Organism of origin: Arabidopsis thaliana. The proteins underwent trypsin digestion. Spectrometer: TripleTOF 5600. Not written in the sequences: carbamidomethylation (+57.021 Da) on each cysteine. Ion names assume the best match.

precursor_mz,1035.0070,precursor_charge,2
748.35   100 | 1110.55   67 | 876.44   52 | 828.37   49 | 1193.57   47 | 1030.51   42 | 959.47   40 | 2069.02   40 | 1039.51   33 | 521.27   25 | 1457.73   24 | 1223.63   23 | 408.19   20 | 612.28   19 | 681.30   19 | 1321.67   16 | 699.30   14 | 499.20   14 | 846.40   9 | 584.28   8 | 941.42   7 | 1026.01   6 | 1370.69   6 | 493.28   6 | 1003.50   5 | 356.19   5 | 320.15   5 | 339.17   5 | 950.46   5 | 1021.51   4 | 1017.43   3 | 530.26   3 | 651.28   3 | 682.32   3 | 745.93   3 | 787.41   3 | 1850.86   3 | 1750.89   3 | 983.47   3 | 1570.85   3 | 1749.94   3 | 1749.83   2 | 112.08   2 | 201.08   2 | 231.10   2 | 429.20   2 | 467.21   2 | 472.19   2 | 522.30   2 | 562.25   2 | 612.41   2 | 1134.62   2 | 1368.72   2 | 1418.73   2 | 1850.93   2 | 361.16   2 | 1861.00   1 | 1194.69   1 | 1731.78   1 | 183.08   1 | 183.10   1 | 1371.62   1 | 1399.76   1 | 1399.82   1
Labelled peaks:
320.15 y(3)
467.21 y(4)
748.35 y(7)
876.44 y(8)
1039.51 y(9)
1110.55 y(10)
1223.63 y(11)
1370.69 y(12)
1457.73 y(13)
339.17 b(3)
499.20 b(4)
612.28 b(5)
699.30 b(6)
959.47 b(8)
1030.51 b(9)
1193.57 b(10)
1321.67 b(11)
1418.73 b(12)
1749.83 b(15)
1850.93 b(16)
201.08 y(2)-H2O
1021.51 y(9)-H2O
681.30 b(6)-H2O
828.37 b(7)-H2O
1026.01 p-H2O(2+)
2069.02 p
231.10 TE internal
361.16 CIS internal
530.26 PPSFT internal
562.25 PSFTE internal
Proposed sequence: [Gln->pyro-Glu]-QVQCISFIAYKPPSFTEA (99%)
Mods: cyclisation to pyroglutamate on the N-terminus; Chemical formula: C96H141N21O28S; Precursor error: +0.9 ppm; Share of listed intensity explained: 81%; Observed mass: 2067.999 Da